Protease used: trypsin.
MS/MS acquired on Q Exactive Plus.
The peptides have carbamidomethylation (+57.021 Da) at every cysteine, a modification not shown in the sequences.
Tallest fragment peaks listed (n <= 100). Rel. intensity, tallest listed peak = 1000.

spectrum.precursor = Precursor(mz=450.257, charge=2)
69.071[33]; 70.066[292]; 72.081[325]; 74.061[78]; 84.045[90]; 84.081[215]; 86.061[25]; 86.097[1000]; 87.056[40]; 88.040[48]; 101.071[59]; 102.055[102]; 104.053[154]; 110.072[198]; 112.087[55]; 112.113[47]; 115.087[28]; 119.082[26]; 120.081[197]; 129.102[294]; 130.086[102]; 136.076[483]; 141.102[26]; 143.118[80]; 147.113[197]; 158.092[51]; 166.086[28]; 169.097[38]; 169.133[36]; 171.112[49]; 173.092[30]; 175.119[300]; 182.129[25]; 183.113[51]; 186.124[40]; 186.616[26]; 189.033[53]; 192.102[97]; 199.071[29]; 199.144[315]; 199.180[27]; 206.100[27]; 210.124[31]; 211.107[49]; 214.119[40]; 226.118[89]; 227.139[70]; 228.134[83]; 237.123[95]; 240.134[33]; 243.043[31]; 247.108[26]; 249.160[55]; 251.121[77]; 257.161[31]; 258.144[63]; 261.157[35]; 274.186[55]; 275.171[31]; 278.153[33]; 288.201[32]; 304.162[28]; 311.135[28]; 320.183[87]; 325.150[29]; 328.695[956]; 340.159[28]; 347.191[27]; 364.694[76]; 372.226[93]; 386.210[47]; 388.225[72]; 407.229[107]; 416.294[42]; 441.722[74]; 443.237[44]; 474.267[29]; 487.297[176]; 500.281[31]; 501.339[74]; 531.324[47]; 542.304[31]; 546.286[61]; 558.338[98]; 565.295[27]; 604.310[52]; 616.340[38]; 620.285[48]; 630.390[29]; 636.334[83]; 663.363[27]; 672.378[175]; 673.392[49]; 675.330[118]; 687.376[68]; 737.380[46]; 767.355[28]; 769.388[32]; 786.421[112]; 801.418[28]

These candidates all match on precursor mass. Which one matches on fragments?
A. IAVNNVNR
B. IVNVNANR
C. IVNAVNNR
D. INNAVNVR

Which one? D, INNAVNVR. b and y ions with a match: 3 for A, 2 for B, 2 for C and 7 for D.

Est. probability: 99%
Matched peaks: [(72.08, "imm. V"), (86.10, "imm. L/I"), (87.06, "imm. N"), (112.09, "imm. R-NH3"), (158.09, "y1-NH3"), (175.12, "y1"), (210.12, "b2-H2O"), (211.11, "b2-NH3"), (228.13, "b2"), (257.16, "y2-NH3"), (274.19, "y2"), (325.15, "b3-NH3"), (487.30, "y4"), (558.34, "y5"), (672.38, "y6"), (769.39, "y7-NH3"), (786.42, "y7")]